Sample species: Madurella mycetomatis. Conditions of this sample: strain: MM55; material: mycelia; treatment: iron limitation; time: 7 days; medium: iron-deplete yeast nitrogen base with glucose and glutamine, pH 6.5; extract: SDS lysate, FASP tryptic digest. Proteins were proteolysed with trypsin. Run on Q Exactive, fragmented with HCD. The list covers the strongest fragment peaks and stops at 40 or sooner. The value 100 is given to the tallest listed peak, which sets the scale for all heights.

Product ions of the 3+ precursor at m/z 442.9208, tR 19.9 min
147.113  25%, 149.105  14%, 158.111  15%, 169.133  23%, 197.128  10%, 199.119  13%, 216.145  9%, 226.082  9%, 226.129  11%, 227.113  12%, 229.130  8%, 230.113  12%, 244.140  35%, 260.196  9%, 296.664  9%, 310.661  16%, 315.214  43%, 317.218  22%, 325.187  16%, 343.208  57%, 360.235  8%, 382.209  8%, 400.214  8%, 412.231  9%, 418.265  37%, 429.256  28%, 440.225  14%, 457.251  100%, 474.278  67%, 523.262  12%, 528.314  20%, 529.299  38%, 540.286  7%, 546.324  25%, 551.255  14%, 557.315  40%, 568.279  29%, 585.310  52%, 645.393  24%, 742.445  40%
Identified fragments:
y1 +K 147.11
y2 +L 260.20
y3 +G 317.22
y4 +T 418.27
y5 +Q 546.32
y6 +V 645.39
y7 +P 742.45
b2 +RS 244.14
b3 +V 343.21
b4 +N 457.25
b4 2+ 229.13
b5 +Q 585.31
y5-H2O 528.31
y5-NH3 529.30
b2-H2O 226.13
b2-NH3 227.11
b4-NH3 440.23
b5-NH3 568.28
a2 216.15
a3 315.21
a4 429.26
a5 557.32
internal-PV-CO 169.13
internal-PV 197.13
internal-QT 230.11
internal-QPV 325.19
Rank 1: RSVNQPVQTGLK
Confidence: very strong
Precursor error: -0.7 ppm
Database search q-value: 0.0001
From protein: ATP synthase subunit alpha (MMYC01_208904, A0A175VRU2)
Residues: 182-193
Protein's organism: Madurella mycetomatis